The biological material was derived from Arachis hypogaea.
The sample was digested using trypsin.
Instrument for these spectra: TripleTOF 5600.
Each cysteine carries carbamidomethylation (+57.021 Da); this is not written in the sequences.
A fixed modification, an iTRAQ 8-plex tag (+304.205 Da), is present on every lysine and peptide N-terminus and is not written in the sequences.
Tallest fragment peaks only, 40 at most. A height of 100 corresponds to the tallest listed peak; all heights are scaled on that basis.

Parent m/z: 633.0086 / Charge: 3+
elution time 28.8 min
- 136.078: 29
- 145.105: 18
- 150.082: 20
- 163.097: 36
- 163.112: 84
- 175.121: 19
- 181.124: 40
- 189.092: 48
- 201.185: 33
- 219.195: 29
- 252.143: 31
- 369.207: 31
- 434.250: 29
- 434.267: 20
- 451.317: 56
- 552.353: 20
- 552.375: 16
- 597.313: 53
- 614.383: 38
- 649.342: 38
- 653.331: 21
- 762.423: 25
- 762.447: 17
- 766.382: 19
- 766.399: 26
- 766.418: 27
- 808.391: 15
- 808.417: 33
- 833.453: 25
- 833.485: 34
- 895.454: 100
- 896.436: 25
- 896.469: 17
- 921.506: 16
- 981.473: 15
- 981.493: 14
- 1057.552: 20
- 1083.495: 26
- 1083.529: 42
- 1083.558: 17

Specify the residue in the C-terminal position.
K, lysine.

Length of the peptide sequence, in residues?
It contains 10 residues.

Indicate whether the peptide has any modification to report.
Negative.

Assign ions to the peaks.
y_1: 451.32
y_2: 552.38
b_1: 434.25
b_2: 597.31
b_4: 808.42
b_5: 921.51
imm(Y): 136.08

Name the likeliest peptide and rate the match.
1) EYPNLFNYTK | very strong